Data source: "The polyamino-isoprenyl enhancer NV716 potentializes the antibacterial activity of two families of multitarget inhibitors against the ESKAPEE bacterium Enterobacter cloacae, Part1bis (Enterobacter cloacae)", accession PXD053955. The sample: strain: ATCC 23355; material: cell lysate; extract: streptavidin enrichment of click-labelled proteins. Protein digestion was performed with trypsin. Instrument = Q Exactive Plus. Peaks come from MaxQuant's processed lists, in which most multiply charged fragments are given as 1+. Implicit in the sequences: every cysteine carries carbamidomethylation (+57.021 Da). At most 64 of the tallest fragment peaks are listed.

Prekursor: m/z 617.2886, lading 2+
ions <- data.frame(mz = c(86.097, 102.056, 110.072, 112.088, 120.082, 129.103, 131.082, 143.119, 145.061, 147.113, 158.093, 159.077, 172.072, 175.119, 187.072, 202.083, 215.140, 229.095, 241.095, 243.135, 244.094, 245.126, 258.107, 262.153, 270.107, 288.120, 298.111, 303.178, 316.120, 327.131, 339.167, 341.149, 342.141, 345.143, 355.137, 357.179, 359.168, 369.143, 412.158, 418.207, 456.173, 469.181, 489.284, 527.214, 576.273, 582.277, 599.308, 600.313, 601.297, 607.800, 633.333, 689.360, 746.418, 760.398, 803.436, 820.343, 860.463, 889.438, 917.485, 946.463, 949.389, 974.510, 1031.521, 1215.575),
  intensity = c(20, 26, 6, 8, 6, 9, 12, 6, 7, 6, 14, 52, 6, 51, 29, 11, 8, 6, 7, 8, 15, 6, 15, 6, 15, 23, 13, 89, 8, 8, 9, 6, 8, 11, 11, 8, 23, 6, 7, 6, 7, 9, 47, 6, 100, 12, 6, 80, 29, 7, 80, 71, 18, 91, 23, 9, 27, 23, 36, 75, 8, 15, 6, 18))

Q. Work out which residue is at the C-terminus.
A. It is arginine (R).

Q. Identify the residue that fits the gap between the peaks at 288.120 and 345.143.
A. A gap of 57.023 fits glycine (G), residue mass 57.021.

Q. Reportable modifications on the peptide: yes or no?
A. No, there is none to report.

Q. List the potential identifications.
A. TGEGEALSADQR [0.99]

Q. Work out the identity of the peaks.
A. imm. L/I 86.097, imm. E 102.056, imm. R-NH3 112.088, a2 131.082, y1-NH3 158.093, b2 159.077, y1 175.119, internal GE 187.072, internal DQ 244.094, internal GEA 258.107, b3-H2O 270.107, b3 288.120, y2 303.178, b4-H2O 327.131, b4 345.143, y3 418.207, b5-H2O 456.173, b6-H2O 527.214, y5 576.273, y6 689.360, y7 760.398, y8 889.438, y9 946.463

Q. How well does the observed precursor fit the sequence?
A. The calculated m/z comes out at 617.2889, for an error of -0.5 ppm.